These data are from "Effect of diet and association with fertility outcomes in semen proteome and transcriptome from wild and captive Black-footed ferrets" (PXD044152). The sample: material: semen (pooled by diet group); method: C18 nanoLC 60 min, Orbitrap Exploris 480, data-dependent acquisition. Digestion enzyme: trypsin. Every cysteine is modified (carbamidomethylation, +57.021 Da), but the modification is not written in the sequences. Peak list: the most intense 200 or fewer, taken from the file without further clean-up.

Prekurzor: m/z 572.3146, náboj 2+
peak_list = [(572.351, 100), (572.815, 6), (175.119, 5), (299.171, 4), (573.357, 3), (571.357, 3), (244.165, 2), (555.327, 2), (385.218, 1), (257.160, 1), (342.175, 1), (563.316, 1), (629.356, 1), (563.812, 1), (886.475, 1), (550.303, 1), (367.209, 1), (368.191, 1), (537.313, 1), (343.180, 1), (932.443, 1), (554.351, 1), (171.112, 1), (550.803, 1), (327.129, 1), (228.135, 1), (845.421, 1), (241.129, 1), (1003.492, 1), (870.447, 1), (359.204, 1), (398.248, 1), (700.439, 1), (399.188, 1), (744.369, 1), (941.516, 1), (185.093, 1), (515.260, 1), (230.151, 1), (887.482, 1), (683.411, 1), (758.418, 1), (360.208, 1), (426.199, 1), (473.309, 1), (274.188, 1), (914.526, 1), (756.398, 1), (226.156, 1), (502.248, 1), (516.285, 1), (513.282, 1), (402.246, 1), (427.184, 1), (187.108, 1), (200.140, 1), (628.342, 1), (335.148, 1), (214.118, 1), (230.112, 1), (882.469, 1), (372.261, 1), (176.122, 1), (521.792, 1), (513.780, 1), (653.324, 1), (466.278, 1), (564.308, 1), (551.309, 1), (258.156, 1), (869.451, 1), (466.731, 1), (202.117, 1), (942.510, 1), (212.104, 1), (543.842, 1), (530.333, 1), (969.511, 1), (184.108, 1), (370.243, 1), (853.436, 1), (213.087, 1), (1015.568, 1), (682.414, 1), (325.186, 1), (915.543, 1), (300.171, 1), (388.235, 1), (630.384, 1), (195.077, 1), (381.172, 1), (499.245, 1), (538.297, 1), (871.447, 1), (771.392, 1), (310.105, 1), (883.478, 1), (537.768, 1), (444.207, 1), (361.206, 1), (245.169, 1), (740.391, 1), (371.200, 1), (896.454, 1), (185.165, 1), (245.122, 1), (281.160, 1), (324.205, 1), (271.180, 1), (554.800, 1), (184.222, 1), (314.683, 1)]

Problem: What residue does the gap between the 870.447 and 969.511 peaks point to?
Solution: The step is 99.064; valine (V) has residue mass 99.068 and matches it.

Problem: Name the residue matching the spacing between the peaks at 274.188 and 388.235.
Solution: Gap of 114.047 observed, consistent with residue mass 114.043 for asparagine (N).

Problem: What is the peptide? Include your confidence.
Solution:
1) TRQEIQNVR: very high

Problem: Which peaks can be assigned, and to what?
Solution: 175.119: y1; 176.122: y1 isotope; 241.129: b2-NH3; 257.160: y2-NH3; 258.156: b2; 274.188: y2; 342.175: int(QNV); 371.200: y3-NH3; 388.235: y3; 513.282: y8-NH3 2+; 513.780: y8-NH3 2+ isotope; 515.260: b4; 516.285: y4; 521.792: y8 2+; 563.316: prec-H2O 2+; 628.342: b5; 756.398: b6; 758.418: y6; 869.451: y7-NH3; 870.447: b7; 871.447: b7 isotope; 886.475: y7; 887.482: y7 isotope; 941.516: a8; 969.511: b8
Further peaks fit a co-eluting peptide: AAASTDYYKR, 2+, precursor 573.28. Ions: 214.118: b3; 466.278: y3; 744.369: y5; 845.421: y6; 932.443: y7; 1003.492: y8